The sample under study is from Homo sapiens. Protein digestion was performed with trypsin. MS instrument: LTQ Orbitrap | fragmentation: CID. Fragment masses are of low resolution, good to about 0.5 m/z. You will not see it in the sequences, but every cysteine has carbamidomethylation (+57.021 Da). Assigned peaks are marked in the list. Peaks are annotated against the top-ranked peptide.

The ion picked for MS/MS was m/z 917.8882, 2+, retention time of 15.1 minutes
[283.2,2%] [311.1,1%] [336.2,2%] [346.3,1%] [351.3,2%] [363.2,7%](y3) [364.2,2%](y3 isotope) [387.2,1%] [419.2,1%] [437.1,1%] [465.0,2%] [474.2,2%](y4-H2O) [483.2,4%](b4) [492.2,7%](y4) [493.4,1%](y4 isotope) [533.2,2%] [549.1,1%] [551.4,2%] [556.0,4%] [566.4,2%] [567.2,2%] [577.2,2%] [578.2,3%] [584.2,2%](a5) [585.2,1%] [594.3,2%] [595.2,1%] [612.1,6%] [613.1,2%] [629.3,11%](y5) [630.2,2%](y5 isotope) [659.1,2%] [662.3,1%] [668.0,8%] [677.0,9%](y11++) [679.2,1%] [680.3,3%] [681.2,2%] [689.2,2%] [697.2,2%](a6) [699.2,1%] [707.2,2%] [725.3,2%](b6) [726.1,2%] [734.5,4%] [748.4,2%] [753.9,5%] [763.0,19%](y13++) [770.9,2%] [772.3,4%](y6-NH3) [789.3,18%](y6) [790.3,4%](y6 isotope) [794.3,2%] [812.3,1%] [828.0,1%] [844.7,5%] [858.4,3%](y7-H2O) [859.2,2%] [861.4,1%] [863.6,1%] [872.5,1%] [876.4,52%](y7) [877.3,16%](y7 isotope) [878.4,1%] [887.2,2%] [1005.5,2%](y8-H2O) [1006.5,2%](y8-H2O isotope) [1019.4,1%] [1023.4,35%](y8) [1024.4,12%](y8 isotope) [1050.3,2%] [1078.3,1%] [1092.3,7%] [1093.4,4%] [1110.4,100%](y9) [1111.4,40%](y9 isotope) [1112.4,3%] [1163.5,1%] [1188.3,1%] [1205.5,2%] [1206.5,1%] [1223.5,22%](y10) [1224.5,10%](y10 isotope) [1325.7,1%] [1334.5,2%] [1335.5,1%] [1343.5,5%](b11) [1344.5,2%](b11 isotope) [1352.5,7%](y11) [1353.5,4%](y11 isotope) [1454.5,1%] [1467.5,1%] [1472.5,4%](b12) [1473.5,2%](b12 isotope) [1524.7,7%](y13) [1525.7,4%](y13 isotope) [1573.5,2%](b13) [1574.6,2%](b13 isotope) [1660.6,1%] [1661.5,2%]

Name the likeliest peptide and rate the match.
FYGDEISFSCHETSR
Assignment confidence: 0.99

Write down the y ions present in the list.
y3, y4, y5, y6, y7, y8, y9, y10, y11 and y13.

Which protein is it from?
C4b-binding protein alpha chain (C4BPA, P04003), residues 390 to 404.

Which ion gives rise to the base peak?
m/z 1110.4 = y9; the last 9 residues (SFSCHETSR), charge 1+.